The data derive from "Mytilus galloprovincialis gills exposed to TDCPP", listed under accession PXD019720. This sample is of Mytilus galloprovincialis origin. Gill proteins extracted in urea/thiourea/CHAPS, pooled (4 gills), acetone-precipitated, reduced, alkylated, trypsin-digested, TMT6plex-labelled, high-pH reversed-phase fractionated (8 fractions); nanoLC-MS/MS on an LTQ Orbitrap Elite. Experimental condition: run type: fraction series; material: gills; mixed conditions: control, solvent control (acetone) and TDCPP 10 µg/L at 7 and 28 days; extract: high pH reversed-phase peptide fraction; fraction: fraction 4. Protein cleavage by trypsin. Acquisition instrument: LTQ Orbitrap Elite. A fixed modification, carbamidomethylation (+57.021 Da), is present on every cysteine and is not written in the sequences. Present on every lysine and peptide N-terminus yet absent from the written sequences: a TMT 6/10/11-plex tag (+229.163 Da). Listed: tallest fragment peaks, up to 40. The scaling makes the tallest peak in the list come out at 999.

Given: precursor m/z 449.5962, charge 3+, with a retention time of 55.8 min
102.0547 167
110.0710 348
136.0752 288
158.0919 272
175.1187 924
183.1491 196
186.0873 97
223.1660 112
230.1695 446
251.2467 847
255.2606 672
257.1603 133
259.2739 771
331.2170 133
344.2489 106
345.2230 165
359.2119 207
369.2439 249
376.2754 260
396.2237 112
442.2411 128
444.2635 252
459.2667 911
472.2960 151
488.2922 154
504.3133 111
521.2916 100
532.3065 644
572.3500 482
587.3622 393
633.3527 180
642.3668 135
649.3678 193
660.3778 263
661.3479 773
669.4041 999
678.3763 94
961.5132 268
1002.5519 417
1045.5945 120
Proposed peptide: RYEPINAVR
How sure: 0.99
Alternative assignments: -
Mods: only the fixed ones | Chemical formula: C57[13C]4H100N17[15N]O16 | Monoisotopic mass: 1345.7669 Da | Mass error: -0.1 ppm | Bonds covered: 6 of 8 | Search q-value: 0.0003 | Protein: Transporter (MGAL_10B035031, A0A8B6HP71) | Species: Mytilus galloprovincialis | Observed mass: 1345.767 Da
Fragment assignments:
  102.0547 immonium E
  136.0752 immonium Y
  158.0919 y1-NH3
  175.1187 y1
  186.0873 internal-NA
  230.1695 tag ion
  257.1603 y2-NH3
  345.2230 y3
  396.2237 internal-PINA
  442.2411 y4-NH3
  459.2667 y4
  532.3065 b2-NH3
  572.3500 y5
  661.3479 b3-NH3
  669.4041 y6
  678.3763 b3
  961.5132 y8
  1002.5519 b6